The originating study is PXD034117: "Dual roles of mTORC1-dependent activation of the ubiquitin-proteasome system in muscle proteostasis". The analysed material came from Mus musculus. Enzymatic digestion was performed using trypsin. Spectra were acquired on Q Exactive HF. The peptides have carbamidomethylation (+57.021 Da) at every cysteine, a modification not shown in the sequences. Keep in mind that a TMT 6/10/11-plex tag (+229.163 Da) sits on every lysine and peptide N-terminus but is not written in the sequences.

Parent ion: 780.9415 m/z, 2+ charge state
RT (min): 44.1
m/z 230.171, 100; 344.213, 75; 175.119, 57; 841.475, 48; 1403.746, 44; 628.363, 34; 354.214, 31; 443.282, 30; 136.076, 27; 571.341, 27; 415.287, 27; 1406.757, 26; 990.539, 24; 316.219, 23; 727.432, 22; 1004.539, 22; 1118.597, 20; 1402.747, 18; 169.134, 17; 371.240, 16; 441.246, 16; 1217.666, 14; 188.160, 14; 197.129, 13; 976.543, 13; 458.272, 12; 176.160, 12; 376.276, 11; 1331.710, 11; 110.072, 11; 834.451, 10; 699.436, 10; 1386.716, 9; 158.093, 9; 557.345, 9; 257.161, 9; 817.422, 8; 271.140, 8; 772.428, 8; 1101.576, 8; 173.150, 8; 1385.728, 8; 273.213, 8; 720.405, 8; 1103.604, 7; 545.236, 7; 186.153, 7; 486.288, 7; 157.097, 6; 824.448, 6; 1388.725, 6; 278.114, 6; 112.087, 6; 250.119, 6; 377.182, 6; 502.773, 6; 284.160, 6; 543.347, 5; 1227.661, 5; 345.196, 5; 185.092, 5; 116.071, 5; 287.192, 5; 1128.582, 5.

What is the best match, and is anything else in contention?
NVQGVNYVSPVR [99%]

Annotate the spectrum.
175.119: y1, 371.240: y3, 458.272: y4, 557.345: y5, 720.405: y6, 834.451: y7, 990.539: y9, 1118.597: y10, 1217.666: y11, 344.213: b1, 443.282: b2, 571.341: b3, 628.363: b4, 727.432: b5, 841.475: b6, 1004.539: b7, 1103.604: b8, 158.093: y1-17, 257.161: y2-17, 354.214: y3-17, 441.246: y4-17, 817.422: y7-17, 1101.576: y10-17, 824.448: b6-17, 316.219: a1, 415.287: a2, 543.347: a3, 699.436: a5, 976.543: a7, 772.428: precursor-17(2+), 157.097: int GV, 169.134: int PV-28, 185.092: int SP, 197.129: int PV, 250.119: int NY-28, 271.140: int GVN, 278.114: int NY, 284.160: int VSP, 377.182: int VNY, 112.087: R-17 immonium, 136.076: Y immonium, 230.171: cleaved tag